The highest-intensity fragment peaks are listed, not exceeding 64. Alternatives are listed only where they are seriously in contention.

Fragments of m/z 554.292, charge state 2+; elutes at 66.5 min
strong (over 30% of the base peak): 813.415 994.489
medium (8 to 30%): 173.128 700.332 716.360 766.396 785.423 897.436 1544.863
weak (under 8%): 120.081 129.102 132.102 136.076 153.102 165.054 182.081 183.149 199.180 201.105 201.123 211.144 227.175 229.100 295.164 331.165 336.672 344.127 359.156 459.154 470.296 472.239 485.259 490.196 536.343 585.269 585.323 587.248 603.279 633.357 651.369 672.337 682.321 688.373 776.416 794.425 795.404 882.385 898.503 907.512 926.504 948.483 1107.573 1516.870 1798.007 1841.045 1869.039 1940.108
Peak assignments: 182.081: y1 +Y | 295.164: y2 +L | 536.343: y4 +KL | 651.369: y5 +D | 766.396: y6 +D | 897.436: y7 +M | 994.489: y8 +P | 211.144: b2 +IP | 700.332: b6 | 813.415: b7 +L | 926.504: b8 +L | 633.357: y5-H2O | 682.321: b6-H2O | 795.404: b7-H2O | 183.149: a2 | 672.337: a6 | 785.423: a7 | 898.503: a8 | 1107.573: precursor | 199.180: LL-CO internal | 201.105: PM-CO internal | 227.175: LL internal | 229.100: PM internal | 344.127: PMD internal | 359.156: DDK internal | 459.154: PMDD internal | 470.296: DKLL internal | 472.239: DDKL internal | 490.196: MDDK internal | 587.248: PMDDK internal | 136.076: imm. Y
Hits:
1) IPMDDKLLY: confident, 99%
Chemical formula: C51H82N10O15S | Intensity explained: 77% | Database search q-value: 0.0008 | Neutral mass: 1106.569 Da | Order not fixed by the main ion series: none

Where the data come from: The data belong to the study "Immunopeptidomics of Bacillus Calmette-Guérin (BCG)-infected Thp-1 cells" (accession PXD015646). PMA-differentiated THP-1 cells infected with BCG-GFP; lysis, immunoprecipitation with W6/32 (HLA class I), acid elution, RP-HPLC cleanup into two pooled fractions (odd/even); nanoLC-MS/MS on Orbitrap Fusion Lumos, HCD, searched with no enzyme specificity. Conditions of this sample: organism: Homo sapiens infected with Mycobacterium bovis BCG; strain: THP-1; material: macrophage-like cells (PMA-differentiated); treatment: infection with BCG-GFP; extract: HLA class I-bound peptides (W6/32 immunoprecipitation); fraction: pooled even HPLC fractions. No enzymatic digestion preceded the measurement of these peptides. Measured on Orbitrap Fusion Lumos.